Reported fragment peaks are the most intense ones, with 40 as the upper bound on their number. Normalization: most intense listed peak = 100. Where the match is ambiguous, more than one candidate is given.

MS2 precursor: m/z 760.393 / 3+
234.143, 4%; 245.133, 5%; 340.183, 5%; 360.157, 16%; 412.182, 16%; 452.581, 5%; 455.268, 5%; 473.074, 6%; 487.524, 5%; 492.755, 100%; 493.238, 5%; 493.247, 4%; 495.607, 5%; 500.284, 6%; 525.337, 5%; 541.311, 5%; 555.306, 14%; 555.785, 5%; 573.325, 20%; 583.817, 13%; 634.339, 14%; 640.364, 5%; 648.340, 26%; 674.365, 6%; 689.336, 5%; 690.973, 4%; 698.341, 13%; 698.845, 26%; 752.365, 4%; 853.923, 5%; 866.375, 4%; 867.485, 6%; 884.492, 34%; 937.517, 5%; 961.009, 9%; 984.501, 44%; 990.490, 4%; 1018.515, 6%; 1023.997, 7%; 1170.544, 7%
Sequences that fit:
  LMDPKVSLPQGEPQGEPLEKS [90%]
PTMs: none
Formula: C99H163N25O34S
Calculated monoisotopic mass: 2278.1515 Da
Explained intensity: 66%
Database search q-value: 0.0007
Taxon: Mus musculus
Stretches of unproven order: L1-M2, P4-L8, P9-Q10, P13-E16, P17-E19, K20-S21
Assignments:
m/z 234.143: y2
m/z 573.325: y5
m/z 984.501: y9
m/z 492.755: y9²⁺
m/z 698.341: y13²⁺
m/z 245.133: b2
m/z 360.157: b3
m/z 884.492: b8
m/z 555.306: b10²⁺
m/z 583.817: b11²⁺
m/z 648.340: b12²⁺
m/z 853.923: b16²⁺
m/z 689.336: y13-H2O²⁺
m/z 412.182: int(PQGE)
m/z 525.337: int(PKVSL)

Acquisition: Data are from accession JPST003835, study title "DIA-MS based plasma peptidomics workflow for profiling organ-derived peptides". Organism: Mus musculus. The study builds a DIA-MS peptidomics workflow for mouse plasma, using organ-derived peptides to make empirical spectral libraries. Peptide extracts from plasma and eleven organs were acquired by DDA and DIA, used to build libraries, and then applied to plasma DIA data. Sample preparation did not include digestion with a protease. The instrument was timsTOF HT.